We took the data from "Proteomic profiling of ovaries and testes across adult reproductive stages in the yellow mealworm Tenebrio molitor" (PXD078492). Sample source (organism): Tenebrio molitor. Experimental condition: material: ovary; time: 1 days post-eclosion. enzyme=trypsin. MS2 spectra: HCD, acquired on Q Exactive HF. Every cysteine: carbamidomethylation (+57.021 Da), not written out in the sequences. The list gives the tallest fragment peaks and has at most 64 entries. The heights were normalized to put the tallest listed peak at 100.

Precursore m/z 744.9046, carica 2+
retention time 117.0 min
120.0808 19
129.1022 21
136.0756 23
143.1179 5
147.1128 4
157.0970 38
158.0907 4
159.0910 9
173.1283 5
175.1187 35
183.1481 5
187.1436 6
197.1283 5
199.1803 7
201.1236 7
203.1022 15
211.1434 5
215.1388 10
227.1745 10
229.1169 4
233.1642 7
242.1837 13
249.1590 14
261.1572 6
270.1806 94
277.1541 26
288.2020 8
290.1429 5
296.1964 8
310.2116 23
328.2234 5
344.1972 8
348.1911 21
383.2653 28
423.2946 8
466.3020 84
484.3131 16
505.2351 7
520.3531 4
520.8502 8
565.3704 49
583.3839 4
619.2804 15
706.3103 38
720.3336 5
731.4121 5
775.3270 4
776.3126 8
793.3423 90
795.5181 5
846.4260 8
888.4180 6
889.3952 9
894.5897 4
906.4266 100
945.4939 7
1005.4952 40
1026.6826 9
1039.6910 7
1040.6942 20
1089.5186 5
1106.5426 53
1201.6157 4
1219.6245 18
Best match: [+43.0058]-LILTVLSSNSQDR, probability 90%
Monoisotopic mass: 1487.7944 Da; Precursor mass error: +0.2 ppm; Share of listed intensity explained: 76%; Backbone bonds with an ion: 11 of 12; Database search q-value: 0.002
Annotation:
  906.4266 y8
  270.1806 b2
  793.3423 y7
  466.3020 b4-H2O
  1106.5426 y10
  565.3704 b5-H2O
  1005.4952 y9
  706.3103 y6
  157.0970 b1
  175.1187 y1
  383.2653 b3
  310.2116 int. ILT-H2O
  129.1022 a1
  1219.6245 y11
  484.3131 b4
  619.2804 y5
  242.1837 a2
  227.1745 int. IL
  215.1388 int. LT
  889.3952 y8-NH3
  776.3126 y7-NH3
  505.2351 y4
  199.1803 int. IL-CO
  201.1236 int. TV
  888.4180 y8-H2O
  187.1436 int. LT-CO
  1089.5186 y10-NH3
  197.1283 int. LT-H2O
  328.2234 int. ILT
  173.1283 int. TV-CO
  290.1429 y2
  583.3839 b5
  775.3270 y7-H2O
  158.0907 y1-NH3
  1201.6157 y11-H2O